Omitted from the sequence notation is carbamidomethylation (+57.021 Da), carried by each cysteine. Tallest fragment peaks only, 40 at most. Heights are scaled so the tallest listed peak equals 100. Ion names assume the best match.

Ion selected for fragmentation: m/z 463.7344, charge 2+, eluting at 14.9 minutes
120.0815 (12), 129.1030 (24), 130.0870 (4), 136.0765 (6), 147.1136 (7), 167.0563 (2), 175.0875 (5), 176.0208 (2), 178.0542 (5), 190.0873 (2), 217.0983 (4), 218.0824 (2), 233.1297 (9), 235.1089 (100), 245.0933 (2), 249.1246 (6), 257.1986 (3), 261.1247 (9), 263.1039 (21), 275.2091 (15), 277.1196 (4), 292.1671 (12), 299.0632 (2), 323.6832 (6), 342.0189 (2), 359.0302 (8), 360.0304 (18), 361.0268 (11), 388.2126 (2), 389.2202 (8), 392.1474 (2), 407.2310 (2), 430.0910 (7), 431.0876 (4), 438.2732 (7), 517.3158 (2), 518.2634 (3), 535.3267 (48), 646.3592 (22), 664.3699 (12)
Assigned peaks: y1+ = 147.1136; y2+ = 275.2091; y3+ = 438.2732; y4+ = 535.3267; y5+ = 664.3699; b2+ = 263.1039; b3+ = 392.1474; y1-H2O+ = 129.1030; y1-NH3+ = 130.0870; y2-H2O+ = 257.1986; y4-H2O+ = 517.3158; y5-H2O+ = 646.3592; y5-H2O++ = 323.6832; b2-H2O+ = 245.0933; a2+ = 235.1089; int(PY-CO) = 233.1297; int(FE-CO) = 249.1246; int(PY) = 261.1247; int(FE) = 277.1196; int(YK) = 292.1671; int(PYK) = 389.2202; int(EPYK) = 518.2634; imm. F = 120.0815; imm. Y = 136.0765
Match: DFEPYKK
Certainty: very strong
Chemical formula: C44H63N9O13; Theoretical neutral mass: 925.4545 Da; Precursor error: -0.3 ppm; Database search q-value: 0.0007; From protein: Putative ribokinase RbsK (rbsK, Q1PYW4); Position in protein: 73-79; Neutral mass: 925.454 Da

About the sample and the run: The biological material was derived from Candidatus Kuenenia stuttgartensis. Experimental condition: run type: fraction series; strain: CSTR1; material: cell extract; extract: size exclusion fraction F18 (0.5 mL); fraction: F18. The proteins were cleaved with trypsin. MS instrument: Orbitrap Fusion | fragmentation: HCD.